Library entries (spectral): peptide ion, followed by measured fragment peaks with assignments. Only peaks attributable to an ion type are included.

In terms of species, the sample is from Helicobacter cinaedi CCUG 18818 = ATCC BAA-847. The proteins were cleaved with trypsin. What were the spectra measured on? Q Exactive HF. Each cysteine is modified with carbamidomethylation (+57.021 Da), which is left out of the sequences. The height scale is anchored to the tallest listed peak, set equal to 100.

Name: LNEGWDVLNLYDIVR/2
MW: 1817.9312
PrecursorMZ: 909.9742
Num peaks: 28
136.076 15 imm. Y
159.091 27 imm. W
175.119 23 y1
200.139 14 a2
211.107 10 b2-NH3
226.082 6 int NE-H2O
228.134 46 b2
244.093 21 int NE
274.188 8 y2
301.115 17 int NEG
302.113 7 int WD
340.154 13 b3-NH3
357.174 11 b3
359.133 8 int GWD
387.268 29 y3
397.172 11 b4-NH3
414.199 7 b4
502.302 22 y4
665.360 21 y5
778.446 21 y6
797.349 7 b7-NH3
814.377 6 b7
892.490 54 y7
1005.573 100 y8
1104.643 47 y9
1219.668 91 y10
1405.737 19 y11
1462.768 33 y12
Reliability: 0.99

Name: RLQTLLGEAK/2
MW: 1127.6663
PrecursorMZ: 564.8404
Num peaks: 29
101.071 5 imm. Q
102.055 11 imm. E
129.102 75 y1-H2O
130.086 32 y1-NH3
147.112 47 y1
187.071 6 int GE
187.144 34 int TL-CO
199.180 6 int LL-CO
200.139 12 y2-H2O
201.123 5 y2-NH3
215.138 16 int TL
218.150 58 y2
227.176 5 int LL
329.181 6 y3-H2O
404.212 14 y4
482.272 7 b4-NH3
499.299 8 b4
555.836 6 precursor-H2O^2
556.329 11 precursor-NH3^2
584.389 5 a5
612.382 26 b5
697.469 14 a6
725.470 21 b6
782.488 34 b7
883.536 37 a8
894.504 8 b8-NH3
911.529 100 b8
954.576 18 a9
982.568 27 b9
Reliability: 0.99